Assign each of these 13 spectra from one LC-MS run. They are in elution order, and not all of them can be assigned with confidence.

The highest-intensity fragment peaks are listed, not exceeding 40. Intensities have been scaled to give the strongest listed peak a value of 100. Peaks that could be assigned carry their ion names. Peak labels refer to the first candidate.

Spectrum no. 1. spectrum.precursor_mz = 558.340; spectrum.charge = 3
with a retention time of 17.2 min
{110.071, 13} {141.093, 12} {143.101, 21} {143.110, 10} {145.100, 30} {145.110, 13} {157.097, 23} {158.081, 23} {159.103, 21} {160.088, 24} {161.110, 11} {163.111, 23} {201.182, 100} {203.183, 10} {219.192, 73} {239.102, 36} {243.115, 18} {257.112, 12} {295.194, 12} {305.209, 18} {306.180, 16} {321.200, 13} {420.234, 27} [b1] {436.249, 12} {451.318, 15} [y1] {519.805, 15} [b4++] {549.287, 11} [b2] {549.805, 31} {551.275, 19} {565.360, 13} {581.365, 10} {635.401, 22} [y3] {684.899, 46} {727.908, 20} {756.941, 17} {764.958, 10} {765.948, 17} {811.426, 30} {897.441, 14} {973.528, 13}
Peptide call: [iTRAQ8plex]-DEGK[iTRAQ8plex]PSK[iTRAQ8plex] (90%)
Modifications: an iTRAQ 8-plex tag on the N-terminus, an iTRAQ 8-plex tag on K4 and an iTRAQ 8-plex tag on K7 | Molecular formula: C52[13C]21H125N18[15N]3O22

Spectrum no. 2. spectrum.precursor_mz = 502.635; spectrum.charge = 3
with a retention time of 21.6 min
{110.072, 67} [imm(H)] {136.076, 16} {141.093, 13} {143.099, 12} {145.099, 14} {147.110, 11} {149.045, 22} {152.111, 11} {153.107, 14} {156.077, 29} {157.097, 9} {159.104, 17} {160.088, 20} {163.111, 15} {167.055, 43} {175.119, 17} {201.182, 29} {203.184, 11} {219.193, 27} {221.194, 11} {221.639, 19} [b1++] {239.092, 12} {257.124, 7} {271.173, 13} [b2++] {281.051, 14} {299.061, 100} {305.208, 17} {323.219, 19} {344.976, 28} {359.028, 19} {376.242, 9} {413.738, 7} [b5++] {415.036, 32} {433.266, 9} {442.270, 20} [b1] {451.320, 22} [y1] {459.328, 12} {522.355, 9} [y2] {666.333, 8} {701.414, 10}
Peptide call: [iTRAQ8plex]-HVLGDSAAK[iTRAQ8plex] (99%)
Modifications: an iTRAQ 8-plex tag on the N-terminus and an iTRAQ 8-plex tag on K9 | Molecular formula: C52[13C]14H112N18[15N]2O19

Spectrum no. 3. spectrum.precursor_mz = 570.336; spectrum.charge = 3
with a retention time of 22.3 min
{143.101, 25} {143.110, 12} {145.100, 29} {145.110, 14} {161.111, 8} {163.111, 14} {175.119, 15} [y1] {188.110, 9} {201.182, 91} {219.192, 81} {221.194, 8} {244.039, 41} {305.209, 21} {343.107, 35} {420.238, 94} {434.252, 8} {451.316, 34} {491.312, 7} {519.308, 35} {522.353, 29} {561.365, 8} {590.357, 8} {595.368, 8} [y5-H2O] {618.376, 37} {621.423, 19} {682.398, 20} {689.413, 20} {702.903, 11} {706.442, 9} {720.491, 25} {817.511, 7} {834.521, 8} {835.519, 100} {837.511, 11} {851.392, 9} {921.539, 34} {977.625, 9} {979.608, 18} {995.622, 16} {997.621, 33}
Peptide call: [iTRAQ8plex]-K[iTRAQ8plex]AQC[Carbamidomethyl]PIVER (60%) / [iTRAQ8plex]-DVVATELPEK[iTRAQ8plex] (15%)
The fragments do not clearly separate these candidates.

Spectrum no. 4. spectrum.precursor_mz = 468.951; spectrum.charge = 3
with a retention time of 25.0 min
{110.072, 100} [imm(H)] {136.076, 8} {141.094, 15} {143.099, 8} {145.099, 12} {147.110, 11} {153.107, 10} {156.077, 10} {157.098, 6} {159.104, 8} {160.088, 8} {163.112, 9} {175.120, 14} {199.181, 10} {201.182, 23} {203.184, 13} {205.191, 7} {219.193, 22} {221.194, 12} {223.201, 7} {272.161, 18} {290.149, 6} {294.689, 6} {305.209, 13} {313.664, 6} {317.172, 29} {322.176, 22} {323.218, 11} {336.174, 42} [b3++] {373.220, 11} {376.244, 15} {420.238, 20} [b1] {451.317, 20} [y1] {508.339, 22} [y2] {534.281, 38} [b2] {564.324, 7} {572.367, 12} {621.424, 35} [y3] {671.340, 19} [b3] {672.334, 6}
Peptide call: [iTRAQ8plex]-DNHILGK[iTRAQ8plex] (70%) / [iTRAQ8plex]-DNHLLGK[iTRAQ8plex] (25%)
The I/L forms fit the peaks equally well.

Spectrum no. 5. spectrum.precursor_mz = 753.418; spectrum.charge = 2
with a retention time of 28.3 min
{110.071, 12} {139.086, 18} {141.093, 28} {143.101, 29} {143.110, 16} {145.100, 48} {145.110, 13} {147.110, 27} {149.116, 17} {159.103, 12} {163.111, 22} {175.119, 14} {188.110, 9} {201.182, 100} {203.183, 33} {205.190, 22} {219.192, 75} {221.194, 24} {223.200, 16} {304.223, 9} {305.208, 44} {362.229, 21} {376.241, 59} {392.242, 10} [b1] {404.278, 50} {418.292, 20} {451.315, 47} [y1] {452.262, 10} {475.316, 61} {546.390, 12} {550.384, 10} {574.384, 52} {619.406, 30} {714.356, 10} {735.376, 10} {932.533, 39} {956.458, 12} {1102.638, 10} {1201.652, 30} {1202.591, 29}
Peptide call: [iTRAQ8plex]-SFQEVC[Carbamidomethyl]K[iTRAQ8plex] (40%) / [iTRAQ8plex]-VWGERVGWGR (10%) / [iTRAQ8plex]-SFQEC[Carbamidomethyl]VK[iTRAQ8plex] (10%)

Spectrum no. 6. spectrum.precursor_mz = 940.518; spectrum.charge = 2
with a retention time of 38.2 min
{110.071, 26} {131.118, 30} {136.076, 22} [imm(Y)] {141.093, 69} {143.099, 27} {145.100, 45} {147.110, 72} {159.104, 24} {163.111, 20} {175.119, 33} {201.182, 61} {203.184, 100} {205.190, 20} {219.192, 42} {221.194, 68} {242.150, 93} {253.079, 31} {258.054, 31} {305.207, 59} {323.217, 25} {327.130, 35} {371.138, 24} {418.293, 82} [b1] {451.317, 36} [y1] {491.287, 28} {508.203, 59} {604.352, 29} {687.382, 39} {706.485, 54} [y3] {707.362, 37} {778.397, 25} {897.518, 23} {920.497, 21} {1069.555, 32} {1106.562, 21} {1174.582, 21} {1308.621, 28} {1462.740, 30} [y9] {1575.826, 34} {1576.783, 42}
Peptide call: [iTRAQ8plex]-IYTDFDDVRK[iTRAQ8plex] (60%)

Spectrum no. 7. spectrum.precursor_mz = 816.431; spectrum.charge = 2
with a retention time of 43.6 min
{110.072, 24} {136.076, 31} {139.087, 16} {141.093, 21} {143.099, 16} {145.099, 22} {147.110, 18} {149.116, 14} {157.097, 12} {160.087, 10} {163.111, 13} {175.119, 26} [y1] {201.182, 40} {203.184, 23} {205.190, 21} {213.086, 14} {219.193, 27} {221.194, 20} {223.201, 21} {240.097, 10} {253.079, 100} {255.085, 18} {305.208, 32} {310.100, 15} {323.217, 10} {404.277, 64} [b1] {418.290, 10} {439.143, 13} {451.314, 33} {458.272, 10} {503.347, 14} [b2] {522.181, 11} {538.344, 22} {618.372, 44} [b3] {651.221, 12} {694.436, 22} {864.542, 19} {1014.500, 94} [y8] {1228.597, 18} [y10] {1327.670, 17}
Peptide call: [iTRAQ8plex]-VVDPELEQWGR (90%)
Modifications: an iTRAQ 8-plex tag on the N-terminus | Molecular formula: C66[13C]7H114N19[15N]O22

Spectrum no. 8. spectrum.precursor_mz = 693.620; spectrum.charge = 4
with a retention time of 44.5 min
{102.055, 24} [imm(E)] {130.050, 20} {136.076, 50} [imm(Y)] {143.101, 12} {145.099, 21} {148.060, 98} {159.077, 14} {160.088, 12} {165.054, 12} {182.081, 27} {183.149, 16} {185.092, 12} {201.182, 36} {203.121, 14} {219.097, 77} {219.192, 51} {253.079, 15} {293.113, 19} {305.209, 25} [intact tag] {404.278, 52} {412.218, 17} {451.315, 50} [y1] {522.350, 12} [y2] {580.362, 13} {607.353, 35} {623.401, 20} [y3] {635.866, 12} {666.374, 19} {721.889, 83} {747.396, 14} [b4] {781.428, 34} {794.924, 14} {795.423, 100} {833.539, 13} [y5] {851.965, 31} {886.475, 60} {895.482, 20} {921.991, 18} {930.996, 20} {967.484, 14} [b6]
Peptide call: [iTRAQ8plex]-AENQYGLSDPLETTDPITAK[iTRAQ8plex] (90%)
Modifications: an iTRAQ 8-plex tag on the N-terminus and an iTRAQ 8-plex tag on K20 | Molecular formula: C107[13C]14H195N29[15N]2O42

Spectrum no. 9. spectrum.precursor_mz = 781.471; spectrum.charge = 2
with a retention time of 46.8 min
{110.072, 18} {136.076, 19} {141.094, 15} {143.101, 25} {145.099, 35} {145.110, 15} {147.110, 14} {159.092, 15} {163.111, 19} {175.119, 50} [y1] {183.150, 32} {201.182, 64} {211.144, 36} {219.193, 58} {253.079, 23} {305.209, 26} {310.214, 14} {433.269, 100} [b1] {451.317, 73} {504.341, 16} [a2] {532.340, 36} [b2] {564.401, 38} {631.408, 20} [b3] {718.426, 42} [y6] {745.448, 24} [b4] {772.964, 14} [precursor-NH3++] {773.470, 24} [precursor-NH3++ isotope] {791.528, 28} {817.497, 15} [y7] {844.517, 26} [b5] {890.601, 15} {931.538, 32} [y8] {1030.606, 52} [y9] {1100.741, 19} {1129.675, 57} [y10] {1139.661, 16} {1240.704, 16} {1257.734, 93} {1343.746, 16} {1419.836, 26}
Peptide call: [iTRAQ8plex]-QVVNVPSFIVR (99%)
Modifications: an iTRAQ 8-plex tag on the N-terminus | Molecular formula: C65[13C]7H120N19[15N]O18

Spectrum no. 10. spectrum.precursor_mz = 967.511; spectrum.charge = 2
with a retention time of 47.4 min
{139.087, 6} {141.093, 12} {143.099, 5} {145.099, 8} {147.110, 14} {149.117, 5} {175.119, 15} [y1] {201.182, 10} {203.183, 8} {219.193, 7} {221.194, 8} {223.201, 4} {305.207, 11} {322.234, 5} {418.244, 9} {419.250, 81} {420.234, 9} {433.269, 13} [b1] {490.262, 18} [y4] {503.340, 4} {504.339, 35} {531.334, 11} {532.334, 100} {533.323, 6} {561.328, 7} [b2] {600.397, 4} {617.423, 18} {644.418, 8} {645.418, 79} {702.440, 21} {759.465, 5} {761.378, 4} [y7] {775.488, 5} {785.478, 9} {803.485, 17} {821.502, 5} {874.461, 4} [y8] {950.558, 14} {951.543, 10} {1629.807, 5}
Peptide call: [iTRAQ8plex]-QQLEQELGVDLSDR (90%)
Modifications: an iTRAQ 8-plex tag on the N-terminus | Molecular formula: C74[13C]7H136N23[15N]O30

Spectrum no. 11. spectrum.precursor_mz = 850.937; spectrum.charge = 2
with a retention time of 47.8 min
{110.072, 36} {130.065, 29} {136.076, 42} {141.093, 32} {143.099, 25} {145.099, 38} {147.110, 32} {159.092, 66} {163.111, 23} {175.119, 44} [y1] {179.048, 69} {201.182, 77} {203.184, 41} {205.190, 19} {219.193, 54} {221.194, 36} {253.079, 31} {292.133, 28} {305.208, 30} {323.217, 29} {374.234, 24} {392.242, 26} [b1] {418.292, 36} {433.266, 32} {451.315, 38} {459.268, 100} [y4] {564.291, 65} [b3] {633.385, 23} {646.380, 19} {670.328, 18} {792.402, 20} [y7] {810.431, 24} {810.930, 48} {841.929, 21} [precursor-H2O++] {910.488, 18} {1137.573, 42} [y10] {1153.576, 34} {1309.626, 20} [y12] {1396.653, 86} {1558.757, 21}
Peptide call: [iTRAQ8plex]-SGDLTMFADNLGR (90%)
Modifications: an iTRAQ 8-plex tag on the N-terminus | Molecular formula: C65[13C]7H117N20[15N]O24S

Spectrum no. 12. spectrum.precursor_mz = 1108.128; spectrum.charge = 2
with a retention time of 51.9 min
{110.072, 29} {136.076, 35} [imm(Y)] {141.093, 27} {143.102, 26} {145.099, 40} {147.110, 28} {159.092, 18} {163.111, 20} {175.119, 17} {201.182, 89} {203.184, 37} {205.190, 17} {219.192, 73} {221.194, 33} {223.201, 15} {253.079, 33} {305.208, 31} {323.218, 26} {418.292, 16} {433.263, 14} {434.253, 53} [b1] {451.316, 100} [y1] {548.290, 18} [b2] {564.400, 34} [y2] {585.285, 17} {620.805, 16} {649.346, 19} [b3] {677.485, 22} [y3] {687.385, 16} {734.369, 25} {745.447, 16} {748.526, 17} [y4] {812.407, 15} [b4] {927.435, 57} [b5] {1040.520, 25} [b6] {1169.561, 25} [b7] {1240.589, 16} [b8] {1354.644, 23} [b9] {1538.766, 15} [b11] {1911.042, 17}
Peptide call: [iTRAQ8plex]-ENTYDLEANLALLK[iTRAQ8plex] (99%)
Modifications: an iTRAQ 8-plex tag on the N-terminus and an iTRAQ 8-plex tag on K14 | Molecular formula: C85[13C]14H163N23[15N]2O31

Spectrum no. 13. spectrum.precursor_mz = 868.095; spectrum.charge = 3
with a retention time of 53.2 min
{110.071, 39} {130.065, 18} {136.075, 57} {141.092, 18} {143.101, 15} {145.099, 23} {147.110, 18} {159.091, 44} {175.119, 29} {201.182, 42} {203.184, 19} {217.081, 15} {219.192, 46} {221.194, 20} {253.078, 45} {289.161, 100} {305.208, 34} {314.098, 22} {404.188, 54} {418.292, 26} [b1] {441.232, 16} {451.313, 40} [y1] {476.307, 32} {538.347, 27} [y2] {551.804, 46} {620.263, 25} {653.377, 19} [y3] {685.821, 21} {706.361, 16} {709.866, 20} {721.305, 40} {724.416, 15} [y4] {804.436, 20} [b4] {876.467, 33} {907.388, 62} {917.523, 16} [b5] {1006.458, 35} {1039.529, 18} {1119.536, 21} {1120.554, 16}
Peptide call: [iTRAQ8plex]-LEQELNAANMAMEEADSK[iTRAQ8plex] (90%)
Modifications: an iTRAQ 8-plex tag on the N-terminus and an iTRAQ 8-plex tag on K18 | Molecular formula: C94[13C]14H180N28[15N]2O39S2

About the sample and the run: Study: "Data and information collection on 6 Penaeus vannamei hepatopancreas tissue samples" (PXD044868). Organism of origin: Penaeus vannamei. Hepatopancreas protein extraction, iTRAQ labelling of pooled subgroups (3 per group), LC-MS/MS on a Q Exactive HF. Conditions of this sample: material: hepatopancreas; treatment: white spot syndrome virus infection; time: 12 h post infection. Digest: trypsin. Tandem mass spectra were obtained on Q Exactive HF.